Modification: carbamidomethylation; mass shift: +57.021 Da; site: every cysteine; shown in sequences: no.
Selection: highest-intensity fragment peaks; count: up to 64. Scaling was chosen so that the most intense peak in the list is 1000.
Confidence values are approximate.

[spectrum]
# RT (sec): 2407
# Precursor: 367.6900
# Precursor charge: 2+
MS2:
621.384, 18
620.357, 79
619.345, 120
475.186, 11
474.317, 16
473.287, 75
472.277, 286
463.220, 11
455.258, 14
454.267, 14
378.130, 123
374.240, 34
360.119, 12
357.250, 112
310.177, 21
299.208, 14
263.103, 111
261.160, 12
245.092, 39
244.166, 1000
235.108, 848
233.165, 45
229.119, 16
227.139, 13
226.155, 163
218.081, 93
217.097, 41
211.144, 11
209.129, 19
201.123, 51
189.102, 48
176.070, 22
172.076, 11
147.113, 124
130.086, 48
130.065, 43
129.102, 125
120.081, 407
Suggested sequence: N(deam)FDIPK, near certain, 99%
Monoisotopic mass: 733.3647 Da
Precursor error: +1.1 ppm
Share of listed intensity explained: 86%
Cleavages seen: 5 of 5
Order not shown by the fragments: none
Ions assigned: 120.081: imm(F), 129.102: y1-H2O, 130.086: y1-NH3, 147.113: y1, 201.123: int. DI-CO, 211.144: int. IP, 226.155: y2-H2O, 227.139: y2-NH3, 229.119: int. DI, 235.108: a2, 244.166: y2, 245.092: b2-H2O, 263.103: b2, 310.177: y5(2+), 357.250: y3, 360.119: b3-H2O, 378.130: b3, 454.267: y4-H2O, 472.277: y4, 619.345: y5

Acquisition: Sample source (organism): Homo sapiens. Enzyme used for proteolysis: trypsin. The data were collected using HCD fragmentation.